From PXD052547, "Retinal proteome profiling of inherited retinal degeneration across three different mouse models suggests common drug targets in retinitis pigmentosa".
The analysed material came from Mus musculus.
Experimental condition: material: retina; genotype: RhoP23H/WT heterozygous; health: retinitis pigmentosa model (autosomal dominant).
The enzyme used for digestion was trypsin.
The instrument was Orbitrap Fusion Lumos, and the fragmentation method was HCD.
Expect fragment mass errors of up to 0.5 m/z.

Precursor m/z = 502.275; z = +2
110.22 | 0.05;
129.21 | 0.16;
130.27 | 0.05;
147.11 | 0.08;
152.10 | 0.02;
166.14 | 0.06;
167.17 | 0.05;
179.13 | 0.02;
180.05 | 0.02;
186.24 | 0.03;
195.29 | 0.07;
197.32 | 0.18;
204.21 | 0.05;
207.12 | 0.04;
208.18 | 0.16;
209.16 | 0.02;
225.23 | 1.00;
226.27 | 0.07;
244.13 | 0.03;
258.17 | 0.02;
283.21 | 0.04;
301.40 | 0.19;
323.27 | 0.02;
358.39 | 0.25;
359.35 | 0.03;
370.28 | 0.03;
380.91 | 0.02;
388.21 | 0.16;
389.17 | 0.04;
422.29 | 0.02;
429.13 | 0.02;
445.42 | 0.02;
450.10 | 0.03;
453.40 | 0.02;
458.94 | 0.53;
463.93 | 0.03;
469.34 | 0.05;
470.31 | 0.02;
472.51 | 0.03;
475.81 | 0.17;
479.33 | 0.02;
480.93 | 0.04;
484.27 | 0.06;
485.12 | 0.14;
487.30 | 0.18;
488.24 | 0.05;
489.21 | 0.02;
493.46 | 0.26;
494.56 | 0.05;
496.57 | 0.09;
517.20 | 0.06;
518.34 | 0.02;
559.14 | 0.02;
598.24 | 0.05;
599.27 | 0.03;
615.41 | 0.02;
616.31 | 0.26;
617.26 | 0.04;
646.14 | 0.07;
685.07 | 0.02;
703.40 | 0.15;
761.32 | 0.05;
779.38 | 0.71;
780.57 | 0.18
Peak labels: 147.11 y1 +K | 204.21 y2 +G | 388.21 y4 +SP | 517.20 y5 +E | 258.17 b2 +EK | 487.30 b4 +TK | 616.31 b5 +E | 703.40 b6 +S | 283.21 y3-H2O | 370.28 y4-H2O | 469.34 b4-H2O | 598.24 b5-H2O | 493.46 p-H2O++ | 389.17 y4 isotope | 488.24 b4 isotope | 518.34 y5 isotope | 617.26 b5 isotope
Suggested sequence: EKTKESPGK, 0.99
Mods: none
Monoisotopic mass: 1002.5346 Da
Intensity explained: 24%
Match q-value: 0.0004
Source protein: Protein FAM209 (Fam209, A2APA5)
Residues: 28-36
Measured neutral mass: 1002.535 Da